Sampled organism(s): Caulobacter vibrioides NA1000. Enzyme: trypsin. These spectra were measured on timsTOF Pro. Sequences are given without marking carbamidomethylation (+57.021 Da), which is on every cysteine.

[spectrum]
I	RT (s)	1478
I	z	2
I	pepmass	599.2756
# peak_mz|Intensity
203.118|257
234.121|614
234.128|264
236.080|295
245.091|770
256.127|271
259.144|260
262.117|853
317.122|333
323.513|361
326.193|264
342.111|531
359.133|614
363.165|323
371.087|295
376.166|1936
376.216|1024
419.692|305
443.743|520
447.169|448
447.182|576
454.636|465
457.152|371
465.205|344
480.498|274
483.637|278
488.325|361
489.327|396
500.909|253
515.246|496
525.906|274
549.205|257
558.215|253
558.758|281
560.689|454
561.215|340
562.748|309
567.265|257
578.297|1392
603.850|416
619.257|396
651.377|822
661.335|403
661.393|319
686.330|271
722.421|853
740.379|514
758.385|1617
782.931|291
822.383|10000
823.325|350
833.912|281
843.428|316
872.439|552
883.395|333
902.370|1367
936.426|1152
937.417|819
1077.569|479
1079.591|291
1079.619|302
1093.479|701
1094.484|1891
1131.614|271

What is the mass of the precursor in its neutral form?
Neutral mass = 2 × (m/z − 1.00728) = 1196.537 Da.

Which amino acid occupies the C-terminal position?
The residue is lysine (K).

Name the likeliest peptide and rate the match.
NFNPM[+15.9949]MATAGK
P(correct): 95%

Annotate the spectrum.
ion	m/z
a2	234.121
b2-NH3	245.091
b2	262.117
b3-NH3	359.133
y7^2+	363.165
b3	376.166
y4	376.216
int. PM[+15.9949]MA	447.169
y6	578.297
int. PM[+15.9949]MATA	619.257
y7-CH4SO	661.335
y8-CH4SO	758.385
y8	822.383
y9	936.426